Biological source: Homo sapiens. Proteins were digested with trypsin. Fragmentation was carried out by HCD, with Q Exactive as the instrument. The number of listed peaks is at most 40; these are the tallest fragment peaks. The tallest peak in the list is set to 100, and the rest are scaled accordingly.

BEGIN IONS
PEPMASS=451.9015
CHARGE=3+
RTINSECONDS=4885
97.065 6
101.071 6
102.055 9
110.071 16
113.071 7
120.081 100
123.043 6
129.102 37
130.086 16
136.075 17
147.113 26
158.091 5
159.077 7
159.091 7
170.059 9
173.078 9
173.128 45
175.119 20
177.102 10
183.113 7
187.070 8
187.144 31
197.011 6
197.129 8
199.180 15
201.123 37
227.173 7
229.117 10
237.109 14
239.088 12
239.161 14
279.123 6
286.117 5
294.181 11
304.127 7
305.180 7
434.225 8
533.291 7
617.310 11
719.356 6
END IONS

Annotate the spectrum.
102.055: E immonium; 120.081: F immonium; 129.102: y1-H2O; 130.086: y1-NH3; 147.113: y1; 159.077: int(SA); 173.128: a2; 183.113: b2-H2O; 187.070: int(GE); 201.123: b2; 229.117: int(EV); 305.180: y3; 434.225: y4; 533.291: y5; 719.356: y7

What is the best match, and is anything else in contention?
  SLFSSIGEVESAK [99%]

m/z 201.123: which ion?
What appears at m/z 201.123 is b2, namely the first 2 residues (SL), charge 1+.

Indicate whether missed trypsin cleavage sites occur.
Missed sites: 0.